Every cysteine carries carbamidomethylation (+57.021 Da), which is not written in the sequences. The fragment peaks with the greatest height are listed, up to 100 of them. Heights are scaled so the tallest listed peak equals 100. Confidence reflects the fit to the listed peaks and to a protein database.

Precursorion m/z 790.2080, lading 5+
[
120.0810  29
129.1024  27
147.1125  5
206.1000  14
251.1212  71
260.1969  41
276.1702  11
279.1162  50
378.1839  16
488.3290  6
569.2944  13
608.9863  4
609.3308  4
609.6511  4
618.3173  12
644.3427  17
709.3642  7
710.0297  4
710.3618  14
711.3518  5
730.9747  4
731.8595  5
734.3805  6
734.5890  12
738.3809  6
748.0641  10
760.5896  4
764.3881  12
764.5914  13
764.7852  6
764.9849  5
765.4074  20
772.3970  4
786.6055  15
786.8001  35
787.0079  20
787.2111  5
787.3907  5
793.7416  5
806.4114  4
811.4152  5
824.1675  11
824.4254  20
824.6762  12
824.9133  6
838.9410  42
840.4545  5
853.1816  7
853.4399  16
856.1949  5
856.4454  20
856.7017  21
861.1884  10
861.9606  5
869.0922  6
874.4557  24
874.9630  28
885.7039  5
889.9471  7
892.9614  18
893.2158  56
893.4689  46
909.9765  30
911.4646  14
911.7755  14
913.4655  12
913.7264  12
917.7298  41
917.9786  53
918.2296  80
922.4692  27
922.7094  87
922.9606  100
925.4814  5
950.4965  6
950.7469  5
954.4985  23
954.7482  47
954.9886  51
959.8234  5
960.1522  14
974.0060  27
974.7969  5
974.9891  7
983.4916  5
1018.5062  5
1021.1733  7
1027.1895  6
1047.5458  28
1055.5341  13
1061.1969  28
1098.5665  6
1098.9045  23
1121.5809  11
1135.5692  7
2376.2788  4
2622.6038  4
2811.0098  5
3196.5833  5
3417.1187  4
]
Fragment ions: 147.1125 -> y1 +K, 260.1969 -> y2 +I, 644.3427 -> y10²⁺, 765.4074 -> y12²⁺ +LE, 838.9410 -> y13²⁺ +F, 874.4557 -> y14²⁺ +A, 909.9765 -> y15²⁺ +A, 974.0060 -> y16²⁺ +Q, 1047.5458 -> y17²⁺ +F, 959.8234 -> y23³⁺, 1027.1895 -> y25³⁺ +TT, 1098.5665 -> y27³⁺ +IT, 279.1162 -> b2 +MF, 378.1839 -> b3 +V, 853.4399 -> b14²⁺, 569.2944 -> b14³⁺, 618.3173 -> b15³⁺ +F, 710.0297 -> b17³⁺ +FQ, 1135.5692 -> b19²⁺ +AA, 806.4114 -> b20³⁺ +F, 129.1024 -> y1-H2O, 917.9786 -> b15-H2O²⁺, 1055.5341 -> b17-H2O²⁺, 251.1212 -> a2, 786.6055 -> parent-NH3⁵⁺, 120.0810 -> immonium F, 710.3618 -> b17³⁺ M+1, 786.8001 -> parent-NH3⁵⁺ M+1, 787.0079 -> parent-NH3⁵⁺ M+2, 787.2111 -> parent-NH3⁵⁺ M+3, 874.9630 -> y14²⁺ M+1, 960.1522 -> y23³⁺ M+1, 1098.9045 -> y27³⁺ M+1
Matches: {"MFVFKITTTKQQDHFFQAAFLEERDAWVRDIK at M+1": 0.90}
PTMs: none | Molecular formula: C183H273N47O49S | Matched intensity: 41% | Source protein: Pleckstrin (PLEK, P08567) | Protein positions: 66-97 | Observed mass: 3946.004 Da (M+1 peak)

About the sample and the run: Derived from Homo sapiens. enzyme=trypsin. Precursors were fragmented using HCD.